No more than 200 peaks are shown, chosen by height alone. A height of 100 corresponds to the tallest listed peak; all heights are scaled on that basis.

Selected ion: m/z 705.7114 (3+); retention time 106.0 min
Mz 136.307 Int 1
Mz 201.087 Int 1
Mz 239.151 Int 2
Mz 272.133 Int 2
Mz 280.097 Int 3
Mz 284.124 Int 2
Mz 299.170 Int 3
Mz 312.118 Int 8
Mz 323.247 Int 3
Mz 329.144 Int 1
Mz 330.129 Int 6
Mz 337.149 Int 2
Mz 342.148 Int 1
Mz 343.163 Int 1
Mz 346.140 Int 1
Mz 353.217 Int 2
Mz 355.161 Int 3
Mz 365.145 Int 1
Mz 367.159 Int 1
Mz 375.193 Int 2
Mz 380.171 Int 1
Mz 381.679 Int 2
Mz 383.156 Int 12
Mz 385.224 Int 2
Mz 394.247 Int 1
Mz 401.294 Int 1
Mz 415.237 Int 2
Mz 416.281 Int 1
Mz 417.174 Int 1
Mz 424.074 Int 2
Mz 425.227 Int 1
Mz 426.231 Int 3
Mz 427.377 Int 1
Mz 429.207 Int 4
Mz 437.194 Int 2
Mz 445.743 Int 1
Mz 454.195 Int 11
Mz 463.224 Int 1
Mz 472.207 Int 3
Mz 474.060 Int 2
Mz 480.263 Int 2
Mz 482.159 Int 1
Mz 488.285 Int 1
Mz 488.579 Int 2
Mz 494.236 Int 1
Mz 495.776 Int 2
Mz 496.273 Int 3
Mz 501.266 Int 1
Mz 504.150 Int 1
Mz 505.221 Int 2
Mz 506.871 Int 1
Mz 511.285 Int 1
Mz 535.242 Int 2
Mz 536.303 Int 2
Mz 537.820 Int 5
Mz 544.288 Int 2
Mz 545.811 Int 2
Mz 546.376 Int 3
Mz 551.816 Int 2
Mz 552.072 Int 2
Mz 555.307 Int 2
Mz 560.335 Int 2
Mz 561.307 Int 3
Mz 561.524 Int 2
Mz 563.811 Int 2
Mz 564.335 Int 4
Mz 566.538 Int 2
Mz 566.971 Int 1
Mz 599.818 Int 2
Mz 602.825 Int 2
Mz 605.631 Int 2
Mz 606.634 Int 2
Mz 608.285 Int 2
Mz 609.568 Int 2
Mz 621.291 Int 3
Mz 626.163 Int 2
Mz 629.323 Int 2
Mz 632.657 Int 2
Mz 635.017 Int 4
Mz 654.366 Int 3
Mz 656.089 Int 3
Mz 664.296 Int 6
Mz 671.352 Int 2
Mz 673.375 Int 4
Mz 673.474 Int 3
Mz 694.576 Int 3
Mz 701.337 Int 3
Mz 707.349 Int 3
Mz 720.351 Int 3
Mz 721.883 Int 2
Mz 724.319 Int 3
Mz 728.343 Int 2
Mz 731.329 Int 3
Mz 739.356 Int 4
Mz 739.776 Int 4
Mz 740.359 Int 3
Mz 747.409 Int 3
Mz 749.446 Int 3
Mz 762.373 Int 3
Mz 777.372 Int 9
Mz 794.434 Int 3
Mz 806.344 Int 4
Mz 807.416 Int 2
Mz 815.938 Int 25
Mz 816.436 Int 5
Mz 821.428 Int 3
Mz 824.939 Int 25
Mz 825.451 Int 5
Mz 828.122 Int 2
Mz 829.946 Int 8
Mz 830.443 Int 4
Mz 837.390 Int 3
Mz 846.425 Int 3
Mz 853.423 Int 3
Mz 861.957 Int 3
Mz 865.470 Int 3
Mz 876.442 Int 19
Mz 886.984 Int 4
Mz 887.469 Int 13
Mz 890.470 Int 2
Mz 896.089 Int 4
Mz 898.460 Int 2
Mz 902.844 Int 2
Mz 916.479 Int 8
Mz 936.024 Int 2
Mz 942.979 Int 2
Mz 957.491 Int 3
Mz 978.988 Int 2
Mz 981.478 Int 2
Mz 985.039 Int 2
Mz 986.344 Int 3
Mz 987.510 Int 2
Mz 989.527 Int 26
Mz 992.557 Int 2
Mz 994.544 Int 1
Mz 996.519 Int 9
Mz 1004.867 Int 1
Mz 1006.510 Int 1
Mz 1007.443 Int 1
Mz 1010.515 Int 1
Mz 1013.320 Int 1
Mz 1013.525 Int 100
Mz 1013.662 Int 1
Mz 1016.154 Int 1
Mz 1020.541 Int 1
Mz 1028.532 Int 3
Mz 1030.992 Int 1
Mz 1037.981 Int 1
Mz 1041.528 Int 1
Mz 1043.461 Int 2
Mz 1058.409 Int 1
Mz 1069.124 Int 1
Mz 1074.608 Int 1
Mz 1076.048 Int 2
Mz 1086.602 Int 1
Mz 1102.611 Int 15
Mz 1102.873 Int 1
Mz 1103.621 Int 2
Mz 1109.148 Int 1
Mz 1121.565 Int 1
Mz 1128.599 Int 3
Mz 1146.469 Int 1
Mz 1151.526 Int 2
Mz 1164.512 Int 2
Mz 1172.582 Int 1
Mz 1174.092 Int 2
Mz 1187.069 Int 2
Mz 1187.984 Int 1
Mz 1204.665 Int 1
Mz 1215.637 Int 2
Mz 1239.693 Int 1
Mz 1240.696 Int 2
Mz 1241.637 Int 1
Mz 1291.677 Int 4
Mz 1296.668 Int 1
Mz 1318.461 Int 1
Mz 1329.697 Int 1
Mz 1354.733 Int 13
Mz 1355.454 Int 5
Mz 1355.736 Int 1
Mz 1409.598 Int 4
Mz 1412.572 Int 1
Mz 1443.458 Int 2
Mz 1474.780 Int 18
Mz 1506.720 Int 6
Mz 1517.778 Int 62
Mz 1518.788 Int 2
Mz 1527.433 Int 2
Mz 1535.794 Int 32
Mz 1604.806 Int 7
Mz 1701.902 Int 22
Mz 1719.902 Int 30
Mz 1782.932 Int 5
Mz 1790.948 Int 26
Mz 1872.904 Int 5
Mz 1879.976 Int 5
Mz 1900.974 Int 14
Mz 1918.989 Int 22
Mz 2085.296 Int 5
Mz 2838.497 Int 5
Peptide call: GKDLSM(+31.99)IVLLPNEIDGLQK
Confidence: uncertain, 40%
Close rivals: another sequence or form - uncertain, 60%
Fragment ions: 1013.525 (y9+), 989.527 (b9+), 1701.902 (y15+), 876.442 (b8+), 1102.611 (b10+), 996.519 (y9-NH3+), 777.372 (b7+), 916.479 (y8+), 664.296 (b6+), 673.375 (y6+), 299.170 (internal GLQ), 721.883 (b13++), 551.816 (b10++), 898.460 (y8-H2O+), 1240.696 (y11+ isotope), 284.124 (b3-NH3+), 563.811 (y10++), 1103.621 (b10+ isotope), 1239.693 (y11+), 1296.668 (b12-NH3+), 1020.541 (y18-H2O++), 501.266 (b5+)

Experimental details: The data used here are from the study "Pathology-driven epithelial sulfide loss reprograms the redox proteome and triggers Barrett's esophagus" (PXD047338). organism=Homo sapiens. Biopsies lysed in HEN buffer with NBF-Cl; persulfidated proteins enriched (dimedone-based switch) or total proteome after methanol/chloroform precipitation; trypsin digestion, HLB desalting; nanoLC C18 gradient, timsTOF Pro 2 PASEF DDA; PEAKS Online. Conditions of this sample: material: esophageal biopsy. Digested with trypsin. Spectra from timsTOF Pro 2.